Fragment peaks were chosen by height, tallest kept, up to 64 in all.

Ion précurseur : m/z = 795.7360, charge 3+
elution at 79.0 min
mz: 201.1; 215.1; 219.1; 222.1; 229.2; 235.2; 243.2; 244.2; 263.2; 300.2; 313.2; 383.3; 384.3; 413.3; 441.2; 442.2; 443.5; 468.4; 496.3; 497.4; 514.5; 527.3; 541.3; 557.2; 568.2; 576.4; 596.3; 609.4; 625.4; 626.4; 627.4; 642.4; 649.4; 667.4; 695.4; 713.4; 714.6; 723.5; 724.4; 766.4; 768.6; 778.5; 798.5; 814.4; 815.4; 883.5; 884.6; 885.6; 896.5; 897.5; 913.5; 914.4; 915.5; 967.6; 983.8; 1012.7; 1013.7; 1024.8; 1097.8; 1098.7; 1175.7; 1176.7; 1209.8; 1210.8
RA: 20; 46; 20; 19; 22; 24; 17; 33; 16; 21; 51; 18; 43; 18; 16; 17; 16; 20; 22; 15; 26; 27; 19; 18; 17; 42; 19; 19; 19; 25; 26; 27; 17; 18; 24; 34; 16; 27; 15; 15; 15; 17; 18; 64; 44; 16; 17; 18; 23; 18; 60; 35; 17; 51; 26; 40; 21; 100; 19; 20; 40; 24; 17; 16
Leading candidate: TILDAIEQVGGIYVVTADHGNAE (very high, 99%)
Molecular formula: C104H165N27O37; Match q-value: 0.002; Precursor neutral mass: 2384.186 Da; Stretches of unproven order: T1-I2, L3-A5, E7-Q8, H19-N21, A22-E23
Peak labels:
219.1: y2
527.3: y5
642.4: y6
713.4: y7
814.4: y8
913.5: y9
1012.7: y10
1175.7: y11
215.1: b2
514.5: b5
627.4: b6
884.6: b8
983.8: b9
1097.8: b11
625.4: y6-NH3
695.4: y7-H2O
896.5: y9-NH3
914.4: y9 isotope
1013.7: y10 isotope
1176.7: y11 isotope

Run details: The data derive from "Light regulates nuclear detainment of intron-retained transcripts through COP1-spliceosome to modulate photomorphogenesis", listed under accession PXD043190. Species: Arabidopsis thaliana. Recorded for this sample: genotype: DCS4 overexpression (Flag tag); treatment: immunoprecipitation bait DCS4 (Flag tag). Digest: trypsin. Setup: Orbitrap Fusion, HCD. Fragments were measured at unit resolution, so match them within 0.5 m/z.